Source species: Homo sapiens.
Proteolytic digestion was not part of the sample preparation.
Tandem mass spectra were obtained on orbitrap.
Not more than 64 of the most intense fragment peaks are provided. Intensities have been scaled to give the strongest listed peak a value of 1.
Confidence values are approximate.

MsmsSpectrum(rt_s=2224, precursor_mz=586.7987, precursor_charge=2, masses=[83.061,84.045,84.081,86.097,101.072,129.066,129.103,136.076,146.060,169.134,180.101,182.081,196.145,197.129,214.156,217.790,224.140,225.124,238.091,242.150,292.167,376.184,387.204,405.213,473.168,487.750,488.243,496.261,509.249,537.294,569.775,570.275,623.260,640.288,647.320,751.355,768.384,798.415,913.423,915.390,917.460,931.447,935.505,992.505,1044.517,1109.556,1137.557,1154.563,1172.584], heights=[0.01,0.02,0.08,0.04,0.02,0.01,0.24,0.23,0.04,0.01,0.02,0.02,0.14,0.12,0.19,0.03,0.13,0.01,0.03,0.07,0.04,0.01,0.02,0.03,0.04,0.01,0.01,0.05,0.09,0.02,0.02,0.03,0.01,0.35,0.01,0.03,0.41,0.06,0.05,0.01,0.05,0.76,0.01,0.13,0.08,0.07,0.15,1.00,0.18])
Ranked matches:
- QLYKMRNGY	99%
PTMs: none
Error: +1.7 ppm
Cleavages seen: 5 of 8
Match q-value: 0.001
Protein: Proteasome subunit beta type-2 (PSMB2, P49721)
Measured neutral mass: 1171.583 Da
Residues whose order the peaks leave open: Q1-L2, R6-G8
Peak assignments:
ion	m/z
Imm-Q-NH3	84.045
Imm-K-NH3	84.081
Imm-L/I	86.097
a1	101.072
Imm-Y	136.076
y1	182.081
a2	214.156
b2-H2O	224.140
b2-NH3	225.124
b2	242.150
int(YK)	292.167
y6-NH3²⁺	376.184
b3-H2O	387.204
b3	405.213
b8-NH3²⁺	487.750
b8²⁺	496.261
y4	509.249
y5-NH3	623.260
y5	640.288
b5-NH3	647.320
y6-NH3	751.355
y6	768.384
b7-NH3	917.460
y7	931.447
precursor	1172.584